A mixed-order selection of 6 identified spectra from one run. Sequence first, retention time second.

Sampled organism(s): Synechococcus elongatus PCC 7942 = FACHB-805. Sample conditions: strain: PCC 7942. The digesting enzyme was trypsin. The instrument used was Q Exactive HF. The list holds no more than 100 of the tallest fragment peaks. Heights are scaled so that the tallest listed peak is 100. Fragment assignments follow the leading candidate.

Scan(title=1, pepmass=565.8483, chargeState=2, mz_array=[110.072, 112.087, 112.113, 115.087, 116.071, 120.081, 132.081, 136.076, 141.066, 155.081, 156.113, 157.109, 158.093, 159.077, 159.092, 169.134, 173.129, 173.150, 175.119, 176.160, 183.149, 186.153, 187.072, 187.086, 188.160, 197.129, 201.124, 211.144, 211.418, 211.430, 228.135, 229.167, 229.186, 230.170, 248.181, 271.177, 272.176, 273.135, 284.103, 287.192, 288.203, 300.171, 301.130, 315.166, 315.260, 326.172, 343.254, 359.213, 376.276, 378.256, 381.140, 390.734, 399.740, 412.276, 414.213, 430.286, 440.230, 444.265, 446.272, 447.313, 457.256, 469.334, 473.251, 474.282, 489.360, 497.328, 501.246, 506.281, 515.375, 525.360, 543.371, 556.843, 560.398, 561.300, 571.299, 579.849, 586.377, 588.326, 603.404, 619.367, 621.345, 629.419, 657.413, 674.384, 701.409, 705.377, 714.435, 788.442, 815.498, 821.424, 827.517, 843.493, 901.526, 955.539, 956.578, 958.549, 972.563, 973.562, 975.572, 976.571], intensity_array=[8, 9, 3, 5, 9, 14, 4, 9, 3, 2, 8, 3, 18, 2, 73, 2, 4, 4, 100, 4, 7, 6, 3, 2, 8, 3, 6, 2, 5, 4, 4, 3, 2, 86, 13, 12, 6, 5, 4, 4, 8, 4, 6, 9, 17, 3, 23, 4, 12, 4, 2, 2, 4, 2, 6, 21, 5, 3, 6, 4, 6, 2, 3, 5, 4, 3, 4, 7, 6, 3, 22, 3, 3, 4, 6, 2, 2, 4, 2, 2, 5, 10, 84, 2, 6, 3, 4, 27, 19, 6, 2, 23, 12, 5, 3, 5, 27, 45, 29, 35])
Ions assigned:
112.09	immonium R-NH3
157.11	y1-H2O
158.09	y1-NH3
159.09	immonium W
173.13	internal-SL-CO
175.12	y1
201.12	internal-SL
228.14	internal-LN
230.17	whole tag
271.18	y2-NH3
272.18	internal-WL-CO
273.14	internal-NW-CO
288.20	y2
300.17	internal-WL
301.13	internal-NW
315.17	internal-SLN
315.26	a1
343.25	b1
412.28	b2-H2O
414.21	internal-LNW
430.29	b2
457.26	y3-NH3
474.28	y3
501.25	internal-SLNW
515.38	a3
525.36	b3-H2O
543.37	b3
556.84	precursor-H2O 2+
571.30	y4-NH3
588.33	y4
629.42	a4
657.41	b4
701.41	y5
788.44	y6
815.50	a5
843.49	b5
956.58	b6
First choice: (tmt)-ISLNWLR
Confidence: 99%
Not ruled out: nothing close
Eluted at 70.4 min

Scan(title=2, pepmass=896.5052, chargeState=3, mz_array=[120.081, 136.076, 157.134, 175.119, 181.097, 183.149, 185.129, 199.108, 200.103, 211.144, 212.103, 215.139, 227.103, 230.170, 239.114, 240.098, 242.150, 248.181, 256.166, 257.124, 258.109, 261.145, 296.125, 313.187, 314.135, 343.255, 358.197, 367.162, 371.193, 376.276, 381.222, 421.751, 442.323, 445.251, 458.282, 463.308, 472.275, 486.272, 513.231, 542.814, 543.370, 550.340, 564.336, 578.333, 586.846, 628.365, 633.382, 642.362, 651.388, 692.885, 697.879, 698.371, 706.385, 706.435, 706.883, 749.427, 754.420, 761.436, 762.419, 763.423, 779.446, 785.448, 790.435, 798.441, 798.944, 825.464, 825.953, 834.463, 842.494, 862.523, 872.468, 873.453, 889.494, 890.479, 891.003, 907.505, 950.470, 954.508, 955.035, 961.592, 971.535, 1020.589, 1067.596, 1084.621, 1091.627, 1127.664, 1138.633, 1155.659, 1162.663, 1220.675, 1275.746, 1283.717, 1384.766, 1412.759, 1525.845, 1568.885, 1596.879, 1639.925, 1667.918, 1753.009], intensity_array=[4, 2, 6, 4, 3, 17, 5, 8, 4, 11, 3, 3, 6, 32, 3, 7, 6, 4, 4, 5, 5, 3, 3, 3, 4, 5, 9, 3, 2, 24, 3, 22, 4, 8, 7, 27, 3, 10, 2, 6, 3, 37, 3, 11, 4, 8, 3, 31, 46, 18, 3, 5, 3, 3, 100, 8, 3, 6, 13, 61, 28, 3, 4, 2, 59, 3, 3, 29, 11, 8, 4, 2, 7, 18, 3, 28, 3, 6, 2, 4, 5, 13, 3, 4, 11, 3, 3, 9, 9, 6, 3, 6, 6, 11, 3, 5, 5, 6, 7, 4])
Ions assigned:
157.13	internal-LA-CO
185.13	internal-LA
200.10	internal-AQ
230.17	whole tag
240.10	internal-QE-H2O
242.15	internal-IQ
256.17	internal-LAA
257.12	internal-QQ
258.11	internal-QE
313.19	internal-LAQ
343.26	b1
371.19	internal-QEL
376.28	y1
381.22	y5-H2O 2+
421.75	b5 2+
445.25	y6-H2O 2+
458.28	b2
463.31	y2
486.27	b6 2+
542.81	b7 2+
550.34	y3
578.33	b8 2+
633.38	y4-H2O
642.36	b9 2+
651.39	y4
697.88	b10-H2O 2+
698.37	b10-NH3 2+
706.88	b10 2+
754.42	b11-H2O 2+
761.44	y5-H2O
762.42	y5-NH3
763.42	b11 2+
779.45	y5
790.44	b12-NH3 2+
798.94	b12 2+
825.46	b5-NH3
825.95	b13-NH3 2+
834.46	b13 2+
842.49	b5
889.49	y6-H2O
890.48	y6-NH3
891.00	b14 2+
907.51	y6
954.51	b6-NH3
955.04	b15 2+
971.54	b6
1020.59	y7
1067.60	b7-NH3
1084.62	b7
1091.63	y8
1127.66	a8
1138.63	b8-NH3
1155.66	b8
1162.66	y9
1275.75	y10
1283.72	b9
1384.77	a10
1412.76	b10
1525.85	b11
1568.89	a12
1596.88	b12
1639.93	a13
1667.92	b13
First choice: (tmt)-LDRIDELAQELAAIQQTSSK(tmt)
Confidence: 99%
Not ruled out: nothing close
Eluted at 91.6 min

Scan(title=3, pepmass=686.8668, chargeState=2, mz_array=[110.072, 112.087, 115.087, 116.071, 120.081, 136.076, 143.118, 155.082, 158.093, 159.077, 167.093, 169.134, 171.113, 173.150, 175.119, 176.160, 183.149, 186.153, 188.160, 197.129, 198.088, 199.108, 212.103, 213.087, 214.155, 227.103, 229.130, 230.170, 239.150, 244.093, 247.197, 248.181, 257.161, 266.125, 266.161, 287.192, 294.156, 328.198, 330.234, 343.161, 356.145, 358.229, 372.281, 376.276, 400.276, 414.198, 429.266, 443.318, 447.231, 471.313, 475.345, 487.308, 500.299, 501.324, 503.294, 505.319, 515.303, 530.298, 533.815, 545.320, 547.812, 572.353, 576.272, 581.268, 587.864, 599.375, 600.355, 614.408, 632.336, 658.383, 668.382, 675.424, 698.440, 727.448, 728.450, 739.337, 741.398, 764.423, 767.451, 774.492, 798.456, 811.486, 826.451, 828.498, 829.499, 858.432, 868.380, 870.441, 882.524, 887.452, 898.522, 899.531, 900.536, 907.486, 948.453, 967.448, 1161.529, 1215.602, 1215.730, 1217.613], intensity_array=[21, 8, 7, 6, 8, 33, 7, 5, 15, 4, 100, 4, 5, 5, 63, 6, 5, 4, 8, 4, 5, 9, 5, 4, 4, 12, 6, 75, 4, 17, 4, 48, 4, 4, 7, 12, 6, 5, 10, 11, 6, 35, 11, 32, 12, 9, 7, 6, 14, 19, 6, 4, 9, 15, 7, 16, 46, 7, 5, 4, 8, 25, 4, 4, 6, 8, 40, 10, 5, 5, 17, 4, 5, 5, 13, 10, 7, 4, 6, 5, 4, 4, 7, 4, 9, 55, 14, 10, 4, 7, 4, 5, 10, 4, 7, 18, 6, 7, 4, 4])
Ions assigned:
112.09	immonium R-NH3
158.09	y1-NH3
175.12	y1
229.13	y2-NH3
230.17	whole tag
287.19	b1
356.15	internal-PEE
372.28	a2
400.28	b2
487.31	a3
503.29	y5
515.30	b3
632.34	y6
741.40	b5
858.43	y8
870.44	b6
First choice: (tmt)-GIDPEEVSAAR
Confidence: 99%
Not ruled out: nothing close
Eluted at 37.9 min

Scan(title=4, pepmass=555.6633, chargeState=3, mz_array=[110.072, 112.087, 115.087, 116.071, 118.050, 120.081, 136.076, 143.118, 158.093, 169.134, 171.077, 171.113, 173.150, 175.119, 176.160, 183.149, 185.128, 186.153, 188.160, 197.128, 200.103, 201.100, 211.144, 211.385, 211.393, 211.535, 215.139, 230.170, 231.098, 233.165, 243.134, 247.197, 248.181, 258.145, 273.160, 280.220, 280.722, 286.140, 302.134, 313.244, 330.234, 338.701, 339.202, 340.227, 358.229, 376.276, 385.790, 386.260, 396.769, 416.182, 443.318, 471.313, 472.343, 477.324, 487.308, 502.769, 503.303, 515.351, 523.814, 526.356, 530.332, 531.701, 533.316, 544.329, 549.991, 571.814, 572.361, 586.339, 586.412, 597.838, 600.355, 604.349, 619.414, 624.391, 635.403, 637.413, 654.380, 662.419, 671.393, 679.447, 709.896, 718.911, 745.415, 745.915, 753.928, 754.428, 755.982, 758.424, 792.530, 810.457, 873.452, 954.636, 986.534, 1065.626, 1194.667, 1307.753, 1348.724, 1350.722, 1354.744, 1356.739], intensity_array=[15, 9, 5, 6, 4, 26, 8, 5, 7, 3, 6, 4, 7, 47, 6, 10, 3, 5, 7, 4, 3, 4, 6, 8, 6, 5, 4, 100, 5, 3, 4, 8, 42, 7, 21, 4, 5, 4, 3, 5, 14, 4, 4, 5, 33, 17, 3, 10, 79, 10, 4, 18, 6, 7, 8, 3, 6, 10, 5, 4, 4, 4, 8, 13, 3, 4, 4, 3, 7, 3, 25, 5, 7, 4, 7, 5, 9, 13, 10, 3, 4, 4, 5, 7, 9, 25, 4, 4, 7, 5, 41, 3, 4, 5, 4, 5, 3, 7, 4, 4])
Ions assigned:
112.09	immonium R-NH3
120.08	immonium F
158.09	y1-NH3
175.12	y1
215.14	internal-LE-CO
230.17	whole tag
243.13	internal-LE
330.23	a1
340.23	y3 2+
358.23	b1
396.77	y4 2+
443.32	a2
471.31	b2
515.35	y2-NH3
533.32	y7 2+
549.99	precursor-NH3 3+
572.36	a3
597.84	y8 2+
600.36	b3
654.38	y9 2+
662.42	y3-NH3
671.39	b4
679.45	y3
758.42	b5
792.53	y4
873.45	b6
986.53	b7
1065.63	y7
1194.67	y8
1307.75	y9
First choice: (tmt)-QLEASDIFK(tmt)R
Confidence: 99%
Not ruled out: nothing close
Eluted at 46.9 min

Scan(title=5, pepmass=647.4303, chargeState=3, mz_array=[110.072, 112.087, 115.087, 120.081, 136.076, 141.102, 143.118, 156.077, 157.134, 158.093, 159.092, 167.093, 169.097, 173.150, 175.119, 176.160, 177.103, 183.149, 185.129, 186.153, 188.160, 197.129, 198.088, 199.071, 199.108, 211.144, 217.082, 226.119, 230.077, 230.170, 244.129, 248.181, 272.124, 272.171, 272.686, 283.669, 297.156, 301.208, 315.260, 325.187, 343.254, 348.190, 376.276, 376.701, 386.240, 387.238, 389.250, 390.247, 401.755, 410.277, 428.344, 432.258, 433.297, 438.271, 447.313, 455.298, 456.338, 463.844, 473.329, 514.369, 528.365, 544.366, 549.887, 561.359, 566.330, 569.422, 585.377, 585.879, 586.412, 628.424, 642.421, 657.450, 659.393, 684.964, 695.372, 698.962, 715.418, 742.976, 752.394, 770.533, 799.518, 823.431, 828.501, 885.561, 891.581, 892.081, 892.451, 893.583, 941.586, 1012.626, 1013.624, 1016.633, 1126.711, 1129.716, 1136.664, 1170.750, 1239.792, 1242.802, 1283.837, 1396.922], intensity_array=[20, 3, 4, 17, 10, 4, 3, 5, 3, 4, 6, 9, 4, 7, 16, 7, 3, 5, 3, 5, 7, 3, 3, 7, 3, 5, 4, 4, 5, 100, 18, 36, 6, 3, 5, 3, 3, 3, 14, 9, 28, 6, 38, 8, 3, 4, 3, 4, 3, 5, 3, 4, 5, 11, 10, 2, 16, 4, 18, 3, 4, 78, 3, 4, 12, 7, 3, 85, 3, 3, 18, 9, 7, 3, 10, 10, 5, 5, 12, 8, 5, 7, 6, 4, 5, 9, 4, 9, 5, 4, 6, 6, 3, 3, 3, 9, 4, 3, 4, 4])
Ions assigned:
230.17	whole tag
272.69	y3 2+
315.26	a1
343.25	b1
376.28	y1
428.34	a2
447.31	y2
456.34	b2
463.84	b4 2+
528.37	b5 2+
544.37	y3
569.42	b3
585.88	b6 2+
642.42	b7 2+
657.45	y4
698.96	b8 2+
715.42	internal-LK(tmt)ED
742.98	y9 2+
770.53	y5
799.52	y10 2+
885.56	y6
1170.75	b6
1283.84	b7
1396.92	b8
First choice: (tmt)-LILK(tmt)EDIIPAK(tmt)
Confidence: 99%
Not ruled out: nothing close
Eluted at 66.2 min

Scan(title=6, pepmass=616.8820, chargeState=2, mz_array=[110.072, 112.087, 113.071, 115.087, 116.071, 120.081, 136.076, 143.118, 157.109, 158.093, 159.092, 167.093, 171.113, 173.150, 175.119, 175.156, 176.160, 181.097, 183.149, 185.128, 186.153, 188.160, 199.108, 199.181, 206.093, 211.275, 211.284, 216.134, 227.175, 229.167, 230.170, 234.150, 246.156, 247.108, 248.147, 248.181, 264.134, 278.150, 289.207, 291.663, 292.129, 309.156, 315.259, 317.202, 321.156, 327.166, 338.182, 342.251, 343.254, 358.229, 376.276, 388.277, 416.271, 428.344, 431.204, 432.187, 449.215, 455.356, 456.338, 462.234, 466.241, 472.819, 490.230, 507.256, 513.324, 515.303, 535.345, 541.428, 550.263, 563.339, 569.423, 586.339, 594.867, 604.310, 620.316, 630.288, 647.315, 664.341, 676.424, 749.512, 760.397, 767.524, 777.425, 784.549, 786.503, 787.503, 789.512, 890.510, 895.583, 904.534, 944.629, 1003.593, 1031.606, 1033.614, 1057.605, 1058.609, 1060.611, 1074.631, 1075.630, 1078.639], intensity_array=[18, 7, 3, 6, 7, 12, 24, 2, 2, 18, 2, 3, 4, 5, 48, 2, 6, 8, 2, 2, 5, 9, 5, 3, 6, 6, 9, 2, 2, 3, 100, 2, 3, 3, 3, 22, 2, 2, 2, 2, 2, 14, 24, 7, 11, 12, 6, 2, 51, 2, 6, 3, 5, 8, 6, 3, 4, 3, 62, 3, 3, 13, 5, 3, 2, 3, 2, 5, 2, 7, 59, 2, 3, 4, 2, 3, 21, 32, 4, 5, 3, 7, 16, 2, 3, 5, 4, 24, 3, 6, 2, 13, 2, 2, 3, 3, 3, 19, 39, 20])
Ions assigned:
112.09	immonium R-NH3
136.08	immonium Y
157.11	y1-H2O
158.09	y1-NH3
171.11	internal-PT-CO
175.12	y1
181.10	internal-PT-H2O
199.11	internal-PT
199.18	internal-II-CO
227.18	internal-II
230.17	whole tag
264.13	internal-QY-CO
292.13	internal-QY
309.16	internal-PTQ-H2O
315.26	a1
321.16	y2-NH3
327.17	internal-PTQ
338.18	y2
343.25	b1
428.34	a2
449.22	y3-NH3
456.34	b2
466.24	y3
490.23	internal-PTQY
541.43	a3
550.26	y4-NH3
569.42	b3
647.32	y5-NH3
664.34	y5
749.51	b5-H2O
760.40	y6-NH3
767.52	b5
777.43	y6
890.51	y7
895.58	b6
First choice: (tmt)-LIIPTQYR
Confidence: 99%
Not ruled out: nothing close
Further peaks fit a co-eluting peptide: (tmt)-SVFIIDPNK(tmt)K(tmt), charge 3, m/z 616.72; its peaks: y1 376.28, b2 416.27, b3 563.34, b4 676.42, b5 789.51, b6 904.53, y4 944.63
Eluted at 56.0 min